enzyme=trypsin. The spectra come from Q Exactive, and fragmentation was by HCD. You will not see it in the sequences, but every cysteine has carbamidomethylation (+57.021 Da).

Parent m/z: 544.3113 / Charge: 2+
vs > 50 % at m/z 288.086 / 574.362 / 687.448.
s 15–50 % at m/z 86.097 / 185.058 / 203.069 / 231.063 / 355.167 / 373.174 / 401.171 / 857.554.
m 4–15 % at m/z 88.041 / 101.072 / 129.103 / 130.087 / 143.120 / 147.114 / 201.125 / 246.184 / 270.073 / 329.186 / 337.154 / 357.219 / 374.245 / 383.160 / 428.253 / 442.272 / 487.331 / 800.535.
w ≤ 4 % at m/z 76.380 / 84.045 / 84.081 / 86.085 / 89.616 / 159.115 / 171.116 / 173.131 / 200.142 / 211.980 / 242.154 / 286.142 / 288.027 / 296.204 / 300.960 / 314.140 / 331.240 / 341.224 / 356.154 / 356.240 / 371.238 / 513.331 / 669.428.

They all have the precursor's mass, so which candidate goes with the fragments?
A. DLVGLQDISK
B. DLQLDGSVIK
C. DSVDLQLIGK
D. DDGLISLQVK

Answer: D (DDGLISLQVK).

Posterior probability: 99%
What each peak is:
* 84.045 = imm(Q-NH3)
* 84.081 = imm(K-NH3)
* 86.097 = imm(L/I)
* 88.041 = a1
* 101.072 = imm(Q)
* 129.103 = y1-H2O
* 130.087 = y1-NH3
* 143.120 = internal GL-CO
* 147.114 = y1
* 171.116 = internal GL
* 173.131 = internal IS-CO
* 201.125 = internal IS
* 203.069 = a2
* 231.063 = b2
* 242.154 = internal LQ
* 246.184 = y2
* 270.073 = b3-H2O
* 286.142 = internal DGL
* 288.086 = b3
* 329.186 = internal SLQ
* 341.224 = internal LQV
* 357.219 = y3-NH3
* 373.174 = a4
* 374.245 = y3
* 383.160 = b4-H2O
* 401.171 = b4
* 428.253 = internal SLQV
* 442.272 = internal ISLQ
* 487.331 = y4
* 574.362 = y5
* 687.448 = y6
* 800.535 = y7
* 857.554 = y8